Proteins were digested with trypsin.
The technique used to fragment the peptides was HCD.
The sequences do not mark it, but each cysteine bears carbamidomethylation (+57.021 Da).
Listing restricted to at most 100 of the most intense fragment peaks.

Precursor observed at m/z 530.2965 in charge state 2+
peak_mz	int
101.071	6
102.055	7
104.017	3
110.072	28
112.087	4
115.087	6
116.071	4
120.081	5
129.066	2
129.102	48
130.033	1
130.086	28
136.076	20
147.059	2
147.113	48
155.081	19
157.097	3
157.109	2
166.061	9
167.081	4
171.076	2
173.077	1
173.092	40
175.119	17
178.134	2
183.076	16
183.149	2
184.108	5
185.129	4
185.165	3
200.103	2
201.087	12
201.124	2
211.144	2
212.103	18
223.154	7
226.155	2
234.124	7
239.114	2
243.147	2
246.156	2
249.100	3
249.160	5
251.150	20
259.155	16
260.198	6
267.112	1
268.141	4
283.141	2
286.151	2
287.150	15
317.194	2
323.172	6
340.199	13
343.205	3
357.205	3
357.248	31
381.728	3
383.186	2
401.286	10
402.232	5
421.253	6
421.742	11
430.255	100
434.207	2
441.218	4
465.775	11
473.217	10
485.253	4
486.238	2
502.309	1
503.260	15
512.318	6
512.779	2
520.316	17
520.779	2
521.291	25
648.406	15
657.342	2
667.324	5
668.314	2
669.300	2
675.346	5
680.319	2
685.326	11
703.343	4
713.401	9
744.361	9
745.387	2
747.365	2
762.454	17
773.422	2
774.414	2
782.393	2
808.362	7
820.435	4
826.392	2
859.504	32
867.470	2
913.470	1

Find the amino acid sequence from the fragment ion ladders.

The precursor is at m/z 530.2965, its charge is 2+, and its neutral mass is 1058.578 Da.

y series, C-terminal residue first, counted from water plus a proton (19.018):
y1 147.113: +128.095 = K
y2 260.198: +113.085 = L/I
y3 357.248: +97.050 = P
y4 520.316: +163.068 = Y
y5 648.406: +128.090 = K
y6 762.454: +114.048 = N
y7 859.504: +97.050 = P
Beyond the last y ion, up to the whole peptide (MH+): 200.08 = possibly A + E

The b series goes from the N-terminus, and its starting value is a proton (1.007):
b2 201.087: +200.080 = possibly A + E
b? 703.343: +502.256 = unidentified residues
b? 913.470: +210.127 = possibly L/I + P
How far from the last b ion to MH+ minus water? 128.11 = K

These steps get as far as <200.080>PNKYPLK, leaving the gaps open. L stands for leucine or isoleucine, which have the same mass.

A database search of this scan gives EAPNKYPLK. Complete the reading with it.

EA accounts for the 200.080 gap (calc. 200.080).
The peptide's calculated mass is 1058.576 Da.

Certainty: 99%
Peak assignments: 102.055 [a1], 129.102 [y1-18], 130.086 [y1-17], 136.076 [Y immonium], 147.113 [y1], 173.092 [a2], 183.076 [b2-18], 183.149 [PL-28 internal], 184.108 [PN-28 internal], 201.087 [b2], 211.144 [PL internal], 212.103 [PN internal], 243.147 [NK internal], 260.198 [y2], 283.141 [APN internal], 340.199 [PNK internal], 357.248 [y3], 381.728 [y6(2+)], 421.742 [y7-17(2+)], 430.255 [y7(2+)], 465.775 [y8(2+)], 503.260 [PNKY internal], 520.316 [y4], 521.291 [prec-18(2+)], 648.406 [y5], 675.346 [a6], 685.326 [b6-18], 703.343 [b6], 713.401 [PNKYPL internal], 762.454 [y6], 782.393 [b7-18], 859.504 [y7], 913.470 [b8]